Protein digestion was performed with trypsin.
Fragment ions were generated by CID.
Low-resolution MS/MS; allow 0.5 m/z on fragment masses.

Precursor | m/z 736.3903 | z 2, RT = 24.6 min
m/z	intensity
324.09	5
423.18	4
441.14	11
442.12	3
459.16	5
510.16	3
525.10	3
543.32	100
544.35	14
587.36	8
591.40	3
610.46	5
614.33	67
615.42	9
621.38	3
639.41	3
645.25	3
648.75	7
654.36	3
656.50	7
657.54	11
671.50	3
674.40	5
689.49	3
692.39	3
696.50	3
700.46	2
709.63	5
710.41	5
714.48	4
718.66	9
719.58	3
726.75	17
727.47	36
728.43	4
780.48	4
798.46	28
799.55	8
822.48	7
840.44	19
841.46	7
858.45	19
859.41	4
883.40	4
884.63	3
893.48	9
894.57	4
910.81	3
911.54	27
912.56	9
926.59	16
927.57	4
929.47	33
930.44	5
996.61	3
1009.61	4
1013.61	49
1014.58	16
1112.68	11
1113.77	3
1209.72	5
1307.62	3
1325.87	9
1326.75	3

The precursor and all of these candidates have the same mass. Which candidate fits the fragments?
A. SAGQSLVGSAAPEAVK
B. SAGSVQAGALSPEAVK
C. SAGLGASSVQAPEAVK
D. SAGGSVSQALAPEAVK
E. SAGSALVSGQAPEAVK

Choice D, SAGGSVSQALAPEAVK. Series b and y, matched ions: 9 for A, 5 for B, 9 for C, 14 for D and 8 for E.

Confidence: 99%
Fragment assignments:
441.14,b6-H2O
442.12,b6-H2O M+1
459.16,b6
543.32,y5
544.35,y5 M+1
614.33,y6
615.42,y6 M+1
657.54,y14^2+
674.40,b8
710.41,y7-NH3
780.48,y8-H2O
798.46,y8
799.55,y8 M+1
840.44,b10-H2O
858.45,b10
859.41,b10 M+1
911.54,b11-H2O
912.56,b11-H2O M+1
926.59,y9
927.57,y9 M+1
929.47,b11
930.44,b11 M+1
996.61,y10-NH3
1009.61,b12-NH3
1013.61,y10
1014.58,y10 M+1
1112.68,y11
1113.77,y11 M+1
1307.62,b15-H2O
1325.87,b15
1326.75,b15 M+1